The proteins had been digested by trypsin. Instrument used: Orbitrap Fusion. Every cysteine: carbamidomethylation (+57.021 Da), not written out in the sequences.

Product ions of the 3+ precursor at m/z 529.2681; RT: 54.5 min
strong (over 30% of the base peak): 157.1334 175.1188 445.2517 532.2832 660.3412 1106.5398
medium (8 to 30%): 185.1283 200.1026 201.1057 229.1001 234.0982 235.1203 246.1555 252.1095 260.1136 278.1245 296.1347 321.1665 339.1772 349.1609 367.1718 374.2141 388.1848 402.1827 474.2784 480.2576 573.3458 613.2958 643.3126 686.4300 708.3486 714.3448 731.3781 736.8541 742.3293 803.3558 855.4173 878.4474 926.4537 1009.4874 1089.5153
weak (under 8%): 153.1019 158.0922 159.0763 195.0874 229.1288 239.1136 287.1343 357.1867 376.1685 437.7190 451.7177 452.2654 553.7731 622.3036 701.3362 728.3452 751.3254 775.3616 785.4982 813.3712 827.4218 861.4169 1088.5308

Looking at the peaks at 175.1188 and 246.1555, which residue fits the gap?
Gap 71.0367: alanine (A), residue mass 71.0371.

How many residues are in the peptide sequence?
The peptide is 15 residues long.

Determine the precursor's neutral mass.
With 1.00728 as the proton mass, (m/z − 1.00728) × 3 = 1584.782 Da.

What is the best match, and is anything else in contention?
1) LAGTHPMFAQSAQAR, almost certain, 99%

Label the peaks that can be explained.
y10 1106.5398
y5 532.2832
a2 157.1334
y6 660.3412
y1 175.1188
y4 445.2517
y7 731.3781
internal GTH 296.1347
internal AGTH 367.1718
y10-NH3 1089.5153
y8 878.4474
b2 185.1283
y6-NH3 643.3126
y3 374.2141
y14^2 736.8541
b8 855.4173
b5 480.2576
y9 1009.4874
y2 246.1555
b9 926.4537
internal PM-CO 201.1057
y11-H2O^2 613.2958
internal PM 229.1001
internal GTH-H2O 278.1245
b7 708.3486
internal HP 235.1203
internal AQ 200.1026
y3-NH3 357.1867
internal GT 159.0763
internal PMF 376.1685
y1-NH3 158.0922
internal AQS 287.1343
y11^2 622.3036
y13^2 701.3362
y10-H2O 1088.5308
y10^2 553.7731
a8 827.4218
y8-NH3 861.4169
y2-NH3 229.1288
internal TH 239.1136
y14-NH3^2 728.3452

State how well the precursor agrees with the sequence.
Referenced to the computed m/z of 529.2683, the error is -0.4 ppm.